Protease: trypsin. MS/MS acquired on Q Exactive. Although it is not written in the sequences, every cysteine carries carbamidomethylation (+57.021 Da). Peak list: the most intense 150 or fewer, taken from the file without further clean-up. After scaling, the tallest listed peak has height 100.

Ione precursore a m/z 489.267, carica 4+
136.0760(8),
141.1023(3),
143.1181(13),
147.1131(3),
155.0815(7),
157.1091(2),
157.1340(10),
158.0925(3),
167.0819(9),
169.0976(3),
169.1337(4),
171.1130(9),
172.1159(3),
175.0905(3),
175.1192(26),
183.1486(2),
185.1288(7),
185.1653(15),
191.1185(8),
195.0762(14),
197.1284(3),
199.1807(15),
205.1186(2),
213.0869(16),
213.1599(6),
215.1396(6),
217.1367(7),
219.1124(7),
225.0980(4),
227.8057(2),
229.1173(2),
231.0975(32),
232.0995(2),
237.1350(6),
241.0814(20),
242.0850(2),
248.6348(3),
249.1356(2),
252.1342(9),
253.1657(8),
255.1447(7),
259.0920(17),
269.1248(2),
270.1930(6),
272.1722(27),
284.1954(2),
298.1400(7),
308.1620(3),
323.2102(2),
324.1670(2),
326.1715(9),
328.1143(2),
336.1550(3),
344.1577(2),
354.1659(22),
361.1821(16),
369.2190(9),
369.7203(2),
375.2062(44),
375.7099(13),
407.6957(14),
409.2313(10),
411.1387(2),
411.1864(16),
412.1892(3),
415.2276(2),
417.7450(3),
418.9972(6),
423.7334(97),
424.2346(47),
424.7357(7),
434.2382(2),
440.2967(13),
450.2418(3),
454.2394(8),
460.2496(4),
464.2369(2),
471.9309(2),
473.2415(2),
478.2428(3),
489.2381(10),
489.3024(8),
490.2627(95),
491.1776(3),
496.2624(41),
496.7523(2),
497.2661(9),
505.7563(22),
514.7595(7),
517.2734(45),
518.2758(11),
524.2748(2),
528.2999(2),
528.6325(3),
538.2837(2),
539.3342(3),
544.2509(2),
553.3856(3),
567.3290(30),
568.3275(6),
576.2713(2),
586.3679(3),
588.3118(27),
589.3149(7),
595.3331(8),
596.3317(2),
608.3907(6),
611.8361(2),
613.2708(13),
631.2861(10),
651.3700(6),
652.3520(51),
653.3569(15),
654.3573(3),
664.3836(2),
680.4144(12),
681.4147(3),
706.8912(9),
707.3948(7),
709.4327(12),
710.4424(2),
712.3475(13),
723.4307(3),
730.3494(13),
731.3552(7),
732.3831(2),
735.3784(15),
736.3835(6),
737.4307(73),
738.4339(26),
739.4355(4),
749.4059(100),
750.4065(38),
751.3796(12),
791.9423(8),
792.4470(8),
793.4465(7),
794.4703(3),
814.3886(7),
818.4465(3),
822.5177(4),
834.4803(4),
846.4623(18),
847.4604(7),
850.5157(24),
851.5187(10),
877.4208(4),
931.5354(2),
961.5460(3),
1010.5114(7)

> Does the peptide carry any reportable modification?
No.

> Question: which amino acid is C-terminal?
That is arginine (R).

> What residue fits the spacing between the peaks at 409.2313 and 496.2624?
Taking the difference yields 87.0311, in agreement with serine (S), residue mass 87.0320.

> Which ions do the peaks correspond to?
int. PA-CO = 141.1023; int. LG-CO = 143.1181; int. PG = 155.0815; y1-H2O+ = 157.1091; y1-NH3+ = 158.0925; int. PA = 169.0976; int. LG = 171.1130; y1+ = 175.1192; y3++ = 205.1186; int. SH = 225.0980; a2+ = 231.0975; a2+ 13C = 232.0995; b2-H2O+ = 241.0814; b2-H2O+ 13C = 242.0850; y4++ = 248.6348; y4++ 13C = 249.1356; int. PPG = 252.1342; y2-NH3+ = 255.1447; b2+ = 259.0920; int. LR = 270.1930; y2+ = 272.1722; int. LGL = 284.1954; int. PAE = 298.1400; int. VSH = 324.1670; b3-H2O+ = 354.1659; y7++ = 375.2062; y7++ 13C = 375.7099; y3+ = 409.2313; b4-H2O+ = 411.1864; b4-H2O+ 13C = 412.1892; y8++ = 423.7334; y8++ 13C = 424.2346; y8++ 13C2 = 424.7357; int. GLLR = 440.2967; int. RPAE = 454.2394; int. PGVSH = 478.2428; y4+ = 496.2624; y4+ 13C = 497.2661; b5-H2O+ = 524.2748; y15+++ = 528.2999; y15+++ 13C = 528.6325; y5+ = 595.3331; y5+ 13C = 596.3317; y6+ = 652.3520; y6+ 13C = 653.3569; y6+ 13C2 = 654.3573; y13++ = 706.8912; y13++ 13C = 707.3948; y7-NH3+ = 732.3831; y7+ = 749.4059; y7+ 13C = 750.4065; y15++ = 791.9423; y15++ 13C = 792.4470; y8+ = 846.4623; y8+ 13C = 847.4604; b9-H2O+ = 961.5460

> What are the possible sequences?
EELGLLRPAEPPGVSHPR (99%)

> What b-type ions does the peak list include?
b2.